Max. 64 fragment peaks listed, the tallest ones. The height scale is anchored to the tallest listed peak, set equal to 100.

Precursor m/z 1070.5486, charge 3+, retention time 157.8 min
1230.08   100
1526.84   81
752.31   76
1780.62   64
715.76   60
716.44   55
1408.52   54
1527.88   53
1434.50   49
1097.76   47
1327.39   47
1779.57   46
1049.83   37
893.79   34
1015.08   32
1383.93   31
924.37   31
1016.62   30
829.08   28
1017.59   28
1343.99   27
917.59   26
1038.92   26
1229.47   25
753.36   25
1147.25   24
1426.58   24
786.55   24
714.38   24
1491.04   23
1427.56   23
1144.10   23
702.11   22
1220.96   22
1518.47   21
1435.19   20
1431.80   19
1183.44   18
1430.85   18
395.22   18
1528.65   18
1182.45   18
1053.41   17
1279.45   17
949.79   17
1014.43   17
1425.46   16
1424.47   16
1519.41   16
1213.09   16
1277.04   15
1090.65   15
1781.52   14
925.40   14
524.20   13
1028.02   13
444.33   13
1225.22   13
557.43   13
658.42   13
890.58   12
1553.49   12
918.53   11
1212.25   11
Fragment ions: 395.22 (y3) | 524.20 (y4) | 752.31 (y6) | 924.37 (y8) | 1053.41 (y9) | 1182.45 (y10) | 1424.47 (y12) | 1553.49 (y13) | 890.58 (y15++) | 1097.76 (y17++) | 1147.25 (y18++) | 1277.04 (y20++) | 1327.39 (y21++) | 1383.93 (y22++) | 1434.50 (y23++) | 444.33 (b2) | 557.43 (b3) | 658.42 (b4) | 786.55 (b5) | 917.59 (b6) | 1016.62 (b7) | 1430.85 (b9) | 715.76 (b9++) | 829.08 (b11++) | 893.79 (b12++) | 1014.43 (b14++) | 1144.10 (b16++) | 1230.08 (b18++) | 1279.45 (b19++) | 1343.99 (b20++) | 1408.52 (b21++) | 1518.47 (b23++) | 753.36 (y6 isotope) | 918.53 (b6 isotope) | 925.40 (y8 isotope) | 1431.80 (b9 isotope)
Proposed peptide: [+229.1629]-LTLTQMVGK[+229.1629]PEELEEEGDVEEGYR
Match confidence: almost certain, 99%
Modified residues: a TMT 6/10/11-plex tag on the N-terminus and a TMT 6/10/11-plex tag on K9 | Elemental formula: C133[13C]8H227N31[15N]2O49S | Monoisotopic mass: 3208.6215 Da | Precursor error: +0.8 ppm | Bond coverage: 18 of 23 | From protein: DNA repair endonuclease XPF (ERCC4, Q92889) | Order taken from the database: G8-K9, P10-E11, L13-E14, G17-D18, G22-Y23

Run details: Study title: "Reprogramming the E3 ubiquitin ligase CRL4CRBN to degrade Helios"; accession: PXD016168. The sample derives from Homo sapiens. The sample: run type: fraction series; strain: Jurkat; material: cells; health: T-cell acute lymphoblastic leukemia cell line; time: 4 hours; tmt channels: vehicle (DMSO) x3, ALV1 1 µM, ALV2 1 µM; fraction: 6. The digest was prepared with trypsin. Mass spectrometer Orbitrap Fusion Lumos, fragmentation CID. Fragment m/z values are accurate only to about 0.5.